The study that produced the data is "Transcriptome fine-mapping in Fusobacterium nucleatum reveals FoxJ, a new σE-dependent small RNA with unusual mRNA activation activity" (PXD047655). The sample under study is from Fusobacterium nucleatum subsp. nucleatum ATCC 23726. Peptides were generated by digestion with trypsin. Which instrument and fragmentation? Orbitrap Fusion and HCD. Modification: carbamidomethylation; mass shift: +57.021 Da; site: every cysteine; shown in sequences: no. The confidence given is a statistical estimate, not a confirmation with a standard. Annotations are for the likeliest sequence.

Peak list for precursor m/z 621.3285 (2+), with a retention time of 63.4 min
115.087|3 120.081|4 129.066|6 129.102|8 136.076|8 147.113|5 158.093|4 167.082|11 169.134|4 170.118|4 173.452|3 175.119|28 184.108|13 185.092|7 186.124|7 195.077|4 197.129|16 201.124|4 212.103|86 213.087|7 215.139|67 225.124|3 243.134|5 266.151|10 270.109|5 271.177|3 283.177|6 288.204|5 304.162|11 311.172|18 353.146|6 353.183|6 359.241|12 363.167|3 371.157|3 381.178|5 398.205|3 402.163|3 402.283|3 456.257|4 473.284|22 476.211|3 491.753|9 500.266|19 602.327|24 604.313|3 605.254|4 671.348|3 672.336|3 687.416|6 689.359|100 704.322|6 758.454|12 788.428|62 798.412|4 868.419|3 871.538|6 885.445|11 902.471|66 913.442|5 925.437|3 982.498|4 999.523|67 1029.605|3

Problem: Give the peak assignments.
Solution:
158.09,y1-NH3
175.12,y1
184.11,internal-PN-CO
212.10,internal-PN
215.14,a2
225.12,b2-H2O
243.13,b2
271.18,y2-NH3
288.20,y2
311.17,internal-PNV
359.24,y3
398.21,internal-PNVS
402.16,internal-SENA
456.26,y4-NH3
473.28,y4
491.75,y9-NH3²⁺
500.27,y9²⁺
602.33,y5
671.35,y6-H2O
672.34,y6-NH3
689.36,y6
788.43,y7
885.45,y8-NH3
902.47,y8
982.50,y9-NH3
999.52,y9

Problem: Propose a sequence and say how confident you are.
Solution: EIPNVSENALR (0.99)

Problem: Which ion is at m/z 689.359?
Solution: The m/z 689.359 peak is y6, meaning the last 6 residues (SENALR), charge 1+.